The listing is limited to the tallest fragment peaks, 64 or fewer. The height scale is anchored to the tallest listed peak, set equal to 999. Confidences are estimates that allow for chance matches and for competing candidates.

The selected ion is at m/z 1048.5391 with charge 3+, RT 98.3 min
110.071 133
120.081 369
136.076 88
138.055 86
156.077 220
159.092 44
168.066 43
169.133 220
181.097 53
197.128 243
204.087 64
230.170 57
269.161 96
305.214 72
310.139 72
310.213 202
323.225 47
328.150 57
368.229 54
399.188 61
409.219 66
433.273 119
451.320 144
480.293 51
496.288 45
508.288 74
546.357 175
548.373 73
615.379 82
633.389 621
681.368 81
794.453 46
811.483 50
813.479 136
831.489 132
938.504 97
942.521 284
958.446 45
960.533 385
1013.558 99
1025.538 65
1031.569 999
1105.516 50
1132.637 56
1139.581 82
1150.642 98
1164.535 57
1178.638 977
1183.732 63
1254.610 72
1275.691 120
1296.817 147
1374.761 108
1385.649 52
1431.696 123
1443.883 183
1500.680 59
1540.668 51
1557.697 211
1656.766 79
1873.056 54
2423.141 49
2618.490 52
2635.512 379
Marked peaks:
y1 +H	156.077
y2 +I	269.161
y3 +V	368.229
y4 +Q	496.288
y6 +NA	681.368
y7 +L	794.453
y9 +GS	938.504
y10 +S	1025.538
y11 +N	1139.581
y12 +D	1254.610
y13 +M	1385.649
y14 +D	1500.680
y15 +G	1557.697
y16 +V	1656.766
b1 +(tmtpro)-Q	433.273
b2 +L	546.357
b3 +S	633.389
b5 +PT	831.489
b6 +E	960.533
b7 +A	1031.569
b8 +F	1178.638
b9 +P	1275.691
b10 +V	1374.761
y15-NH3	1540.668
b3-H2O	615.379
b5-H2O	813.479
b6-H2O	942.521
b7-H2O	1013.558
a8	1150.642
int PV-CO	169.133
int PV	197.128
int PTE-H2O	310.139
int PVL	310.213
int PTE	328.150
int PTEA	399.188
Imm-H	110.071
Imm-F	120.081
whole tag	305.214
Peptide matches:
  (tmtpro)-QLSPTEAFPVLVGDMDNSGSLNAQVIH, probability 99%
Modified residues: a TMTpro tag on the N-terminus
Error: +0.8 ppm
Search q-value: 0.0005
Taxon: Rattus norvegicus
Measured neutral mass: 3142.595 Da
Residues the ladder does not order: P4-T5, G19-S20, N22-A23

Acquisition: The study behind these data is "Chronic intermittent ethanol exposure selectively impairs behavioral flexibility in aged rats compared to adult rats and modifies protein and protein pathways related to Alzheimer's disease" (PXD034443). The sample under study is from Rattus norvegicus. Sample details: material: hippocampus; time: young adult (8 weeks old at start); tmt mix: ethanol gavage and water gavage rats; fraction: 24. Digestion of the proteins employed trypsin. MS used: Q Exactive HF.